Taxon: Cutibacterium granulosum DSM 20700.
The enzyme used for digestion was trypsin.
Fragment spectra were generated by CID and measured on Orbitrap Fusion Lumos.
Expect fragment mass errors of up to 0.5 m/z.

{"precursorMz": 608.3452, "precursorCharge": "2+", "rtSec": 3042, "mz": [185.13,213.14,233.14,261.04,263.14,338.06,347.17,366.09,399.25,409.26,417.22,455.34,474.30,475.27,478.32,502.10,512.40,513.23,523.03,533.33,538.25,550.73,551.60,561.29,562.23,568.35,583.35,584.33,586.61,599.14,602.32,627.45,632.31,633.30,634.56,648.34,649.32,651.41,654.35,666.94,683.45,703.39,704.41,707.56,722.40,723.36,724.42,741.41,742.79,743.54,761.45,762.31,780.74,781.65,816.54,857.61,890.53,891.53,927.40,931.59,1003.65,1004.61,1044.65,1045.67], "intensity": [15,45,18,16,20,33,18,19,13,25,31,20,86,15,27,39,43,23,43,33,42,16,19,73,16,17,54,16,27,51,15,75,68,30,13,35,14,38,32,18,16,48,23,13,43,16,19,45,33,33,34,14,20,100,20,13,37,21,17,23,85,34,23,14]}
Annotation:
m/z 347.17: y_3
m/z 533.33: y_5
m/z 648.34: y_6
m/z 761.45: y_7
m/z 890.53: y_8
m/z 1003.65: y_9
m/z 213.14: b_2
m/z 455.34: b_4
m/z 568.35: b_5
m/z 683.45: b_6
m/z 722.40: b_7-H2O
m/z 185.13: a_2
m/z 599.14: parent-H2O 2+
m/z 649.32: y_6 13C
m/z 723.36: b_7-H2O 13C
m/z 762.31: y_7 13C
m/z 891.53: y_8 13C
m/z 1004.61: y_9 13C
What it could be: {"LVIELDGETVK": "high"}
Formula: C54H94N12O19
Precursor mass error: +0.0 ppm
Intensity explained: 28%
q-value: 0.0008
Observed mass: 1214.676 Da
Order not fixed by the main ion series: L1-V2, G7-E8, T9-K11